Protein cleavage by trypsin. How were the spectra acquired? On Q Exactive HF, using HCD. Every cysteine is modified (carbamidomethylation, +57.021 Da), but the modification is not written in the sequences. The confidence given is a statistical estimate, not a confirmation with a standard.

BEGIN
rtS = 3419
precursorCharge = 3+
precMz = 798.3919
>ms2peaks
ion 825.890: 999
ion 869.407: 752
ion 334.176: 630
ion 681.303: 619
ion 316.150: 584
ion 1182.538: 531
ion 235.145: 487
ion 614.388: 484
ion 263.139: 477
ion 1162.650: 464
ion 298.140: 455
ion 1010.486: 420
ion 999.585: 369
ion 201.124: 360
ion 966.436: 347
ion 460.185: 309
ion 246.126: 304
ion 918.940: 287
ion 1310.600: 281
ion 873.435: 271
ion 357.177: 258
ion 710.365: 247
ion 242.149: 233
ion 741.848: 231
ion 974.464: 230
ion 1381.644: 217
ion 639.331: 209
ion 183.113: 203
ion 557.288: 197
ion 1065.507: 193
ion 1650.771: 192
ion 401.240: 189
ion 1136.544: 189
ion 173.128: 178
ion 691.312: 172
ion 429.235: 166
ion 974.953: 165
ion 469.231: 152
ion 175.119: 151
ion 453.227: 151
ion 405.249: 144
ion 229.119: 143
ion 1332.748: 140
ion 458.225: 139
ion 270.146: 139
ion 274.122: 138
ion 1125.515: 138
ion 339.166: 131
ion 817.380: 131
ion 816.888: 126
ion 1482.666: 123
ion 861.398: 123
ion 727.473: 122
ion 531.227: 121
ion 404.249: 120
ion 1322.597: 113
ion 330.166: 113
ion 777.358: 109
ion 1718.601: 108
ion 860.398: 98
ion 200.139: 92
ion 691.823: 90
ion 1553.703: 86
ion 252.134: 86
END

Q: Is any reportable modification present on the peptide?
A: No.

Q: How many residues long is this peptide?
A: A total of 22 residues.

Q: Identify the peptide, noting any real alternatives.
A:
  VTDLQVSPATAQGDHYASVMFR, 0.99

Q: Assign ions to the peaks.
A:
173.128 → a(2)
175.119 → y(1)
183.113 → b(2)-H2O
201.124 → b(2)
229.119 → int. DL
242.149 → int. LQ
252.134 → int. PAT-H2O
270.146 → int. PAT
298.140 → b(3)-H2O
316.150 → b(3)
330.166 → int. TDL
357.177 → int. DLQ
401.240 → a(4)
429.235 → b(4)
453.227 → y(3)
458.225 → int. TDLQ
557.288 → b(5)
639.331 → y(5)
691.312 → y(12)++
710.365 → y(6)
741.848 → y(13)++
777.358 → y(14)++
816.888 → y(15)-H2O++
817.380 → y(15)-NH3++
825.890 → y(15)++
860.398 → y(16)-H2O++
869.407 → y(16)++
873.435 → y(7)
918.940 → y(17)++
974.464 → y(18)-NH3++
1010.486 → y(8)
1125.515 → y(9)
1182.538 → y(10)
1310.600 → y(11)
1381.644 → y(12)
1482.666 → y(13)
1553.703 → y(14)
1650.771 → y(15)
Probably mixed in: YVAVYGSQLPIGTVK (2+), giving b(2) 263.139, b(3) 334.176, y(4) 404.249, y(6) 614.388, y(7) 727.473, y(10) 999.585, y(11) 1162.650, y(13) 1332.748